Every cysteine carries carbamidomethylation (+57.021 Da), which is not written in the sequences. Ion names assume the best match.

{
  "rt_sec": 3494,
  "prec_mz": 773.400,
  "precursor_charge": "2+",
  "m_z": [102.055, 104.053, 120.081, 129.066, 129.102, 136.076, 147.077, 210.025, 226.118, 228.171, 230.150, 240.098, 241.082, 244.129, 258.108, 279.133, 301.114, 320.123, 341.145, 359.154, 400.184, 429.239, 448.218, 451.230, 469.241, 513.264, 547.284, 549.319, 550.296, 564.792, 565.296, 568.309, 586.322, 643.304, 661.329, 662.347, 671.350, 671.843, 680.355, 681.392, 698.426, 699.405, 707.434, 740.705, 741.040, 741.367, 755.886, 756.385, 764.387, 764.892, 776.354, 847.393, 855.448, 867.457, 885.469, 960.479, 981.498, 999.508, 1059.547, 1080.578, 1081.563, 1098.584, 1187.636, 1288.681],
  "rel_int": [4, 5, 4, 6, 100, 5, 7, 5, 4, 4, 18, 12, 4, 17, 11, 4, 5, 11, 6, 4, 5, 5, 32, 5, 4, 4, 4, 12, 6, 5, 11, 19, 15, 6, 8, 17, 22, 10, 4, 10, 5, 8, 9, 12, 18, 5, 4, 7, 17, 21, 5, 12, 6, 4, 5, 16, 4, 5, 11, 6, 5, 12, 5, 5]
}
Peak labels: 320.123 is y2, 448.218 is y3, 547.284 is y4, 661.329 is y5, 776.354 is y6, 847.393 is y7, 960.479 is y8, 1059.547 is y9, 1187.636 is y10, 1288.681 is y11, 258.108 is b2, 359.154 is b3, 586.322 is b5, 699.405 is b6, 885.469 is b8, 999.508 is b9, 1098.584 is b10, 671.350 is b12^2, 240.098 is b2-H2O, 241.082 is b2-NH3, 341.145 is b3-H2O, 469.241 is b4-H2O, 568.309 is b5-H2O, 681.392 is b6-H2O, 867.457 is b8-H2O, 981.498 is b9-H2O, 1080.578 is b10-H2O, 1081.563 is b10-NH3, 662.347 is b12-H2O^2, 102.055 is a1, 764.387 is precursor-H2O^2, 764.892 is precursor-NH3^2, 228.171 is internal KV, 230.150 is internal TK, 244.129 is internal KD, 301.114 is internal ADN, 400.184 is internal ADNV
Candidates:
1) EQTKVIADNVKDW, 0.99
Elemental formula: C68H108N18O23; Calculated monoisotopic mass: 1544.7835 Da; Explained intensity: 58%; Backbone bonds with an ion: 11 of 12; Protein's organism: Homo sapiens; Neutral mass: 1544.785 Da

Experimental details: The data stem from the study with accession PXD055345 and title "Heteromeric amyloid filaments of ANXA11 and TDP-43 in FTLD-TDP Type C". The sample under study is from Homo sapiens. Sample details: material: prefrontal cortex, sarkosyl-insoluble filament extract; clinical group: FTLD-TDP type C; extract: sarkosyl-insoluble, chymotrypsin digest; fraction: 2. Protease used: chymotrypsin. Note that the data were acquired on Q Exactive Plus with HCD fragmentation.